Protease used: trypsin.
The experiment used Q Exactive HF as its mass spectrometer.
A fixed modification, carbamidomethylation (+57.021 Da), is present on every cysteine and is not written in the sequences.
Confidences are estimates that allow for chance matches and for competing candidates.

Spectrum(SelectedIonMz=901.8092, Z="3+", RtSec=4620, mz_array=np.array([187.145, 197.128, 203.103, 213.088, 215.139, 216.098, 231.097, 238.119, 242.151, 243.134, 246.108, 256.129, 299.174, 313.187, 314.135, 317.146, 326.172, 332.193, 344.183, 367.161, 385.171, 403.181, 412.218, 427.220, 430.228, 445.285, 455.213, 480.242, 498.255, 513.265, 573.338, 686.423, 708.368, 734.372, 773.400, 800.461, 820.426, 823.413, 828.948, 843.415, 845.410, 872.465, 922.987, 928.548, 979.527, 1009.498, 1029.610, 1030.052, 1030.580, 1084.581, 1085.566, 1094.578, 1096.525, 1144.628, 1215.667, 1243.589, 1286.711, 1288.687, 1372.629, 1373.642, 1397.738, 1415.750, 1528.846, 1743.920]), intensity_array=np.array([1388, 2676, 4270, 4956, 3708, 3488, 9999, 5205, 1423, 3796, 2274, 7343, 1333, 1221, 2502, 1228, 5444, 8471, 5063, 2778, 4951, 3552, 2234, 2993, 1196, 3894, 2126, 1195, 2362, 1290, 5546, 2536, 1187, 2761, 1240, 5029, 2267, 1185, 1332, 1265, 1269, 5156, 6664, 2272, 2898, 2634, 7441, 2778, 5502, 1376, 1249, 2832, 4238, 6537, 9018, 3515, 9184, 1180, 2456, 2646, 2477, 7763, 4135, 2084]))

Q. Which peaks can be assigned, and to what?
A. y3 = 332.193, y4 = 445.285, y5 = 573.338, y6 = 686.423, y7 = 800.461, y8 = 928.548, y9 = 1029.610, y10 = 1144.628, y11 = 1215.667, y12 = 1286.711, y13 = 1415.750, y13(2+) = 708.368, y14 = 1528.846, y15(2+) = 828.948, y16 = 1743.920, y16(2+) = 872.465, y17(2+) = 922.987, y18(2+) = 979.527, y19(2+) = 1030.052, y20(2+) = 1094.578, b4 = 403.181, b19(2+) = 1009.498, y13-H2O = 1397.738, y15-NH3(2+) = 820.426, y20-H2O(2+) = 1085.566, b3-H2O = 256.129, b4-H2O = 385.171, b5-H2O = 498.255, internal TL-CO = 187.145, internal TL-H2O = 197.128, internal TT = 203.103, internal TE-H2O = 213.088, internal TL = 215.139, internal SQ = 216.098, internal TE = 231.097, internal QL = 242.151, internal EL = 243.134, internal QLG = 299.174, internal TSQ = 317.146, internal TEL-H2O = 326.172, internal TEL = 344.183, internal LTSQ = 430.228

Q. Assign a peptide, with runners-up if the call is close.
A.
1. ATTELETLTSQLEAADTKNIQLGQK (confident)

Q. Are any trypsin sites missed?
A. Total missed: 1 (after K18).

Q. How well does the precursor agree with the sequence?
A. m/z (calc) = 901.8064; error = +3.1 ppm.

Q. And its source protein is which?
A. Myosin motor domain-containing protein (DPMN_026642, A0A9D4RDQ0), residues 1178 to 1202 (not unique: other genes encoding it, 1).